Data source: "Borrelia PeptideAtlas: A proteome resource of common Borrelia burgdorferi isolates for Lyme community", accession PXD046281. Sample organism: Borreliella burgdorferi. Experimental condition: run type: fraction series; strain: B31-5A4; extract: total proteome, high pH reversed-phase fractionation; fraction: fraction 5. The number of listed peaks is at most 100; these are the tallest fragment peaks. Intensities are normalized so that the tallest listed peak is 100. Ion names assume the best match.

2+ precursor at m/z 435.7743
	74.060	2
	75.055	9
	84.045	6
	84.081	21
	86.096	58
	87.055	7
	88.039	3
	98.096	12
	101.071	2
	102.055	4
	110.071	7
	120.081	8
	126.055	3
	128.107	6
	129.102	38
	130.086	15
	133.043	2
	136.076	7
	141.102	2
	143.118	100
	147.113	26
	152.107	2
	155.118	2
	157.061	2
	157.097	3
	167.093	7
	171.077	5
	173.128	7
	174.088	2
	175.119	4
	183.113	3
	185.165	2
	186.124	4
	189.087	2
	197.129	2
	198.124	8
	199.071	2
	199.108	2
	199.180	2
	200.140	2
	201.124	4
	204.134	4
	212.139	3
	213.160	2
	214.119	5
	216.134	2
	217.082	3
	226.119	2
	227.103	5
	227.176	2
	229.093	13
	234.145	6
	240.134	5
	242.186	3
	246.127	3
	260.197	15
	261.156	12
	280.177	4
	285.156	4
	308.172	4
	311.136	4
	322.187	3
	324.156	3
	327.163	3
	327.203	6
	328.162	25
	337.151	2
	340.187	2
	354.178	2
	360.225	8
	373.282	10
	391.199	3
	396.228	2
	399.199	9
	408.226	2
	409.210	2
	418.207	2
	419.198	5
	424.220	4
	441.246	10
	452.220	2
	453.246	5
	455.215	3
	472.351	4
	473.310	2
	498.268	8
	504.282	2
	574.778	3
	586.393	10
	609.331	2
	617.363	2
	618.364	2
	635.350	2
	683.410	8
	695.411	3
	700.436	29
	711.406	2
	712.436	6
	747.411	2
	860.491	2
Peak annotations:
- y1, 147.113
- y2, 260.197
- y3, 373.282
- y4, 472.351
- y5, 586.393
- y6, 700.436
- b2, 285.156
- b3, 399.199
- b4, 498.268
- y1-18, 129.102
- y1-17, 130.086
- y2-18, 242.186
- y6-17, 683.410
- a1, 143.118
- internal VL-28, 185.165
- internal NV-28, 186.124
- internal LL-28, 199.180
- internal VL, 213.160
- internal NV, 214.119
- internal LL, 227.176
- internal NN, 229.093
- internal NVL, 327.203
- internal NNV, 328.162
- internal NNVL, 441.246
- K-17 immonium, 84.081
- L/I immonium, 86.096
- N immonium, 87.055
Sequence: [+42.0106]-KNNVLLK (confidence 99%)
Chemical formula: C39H71N11O11 | Precursor mass error: +0.7 ppm | Explained intensity: 62% | Measured neutral mass: 869.534 Da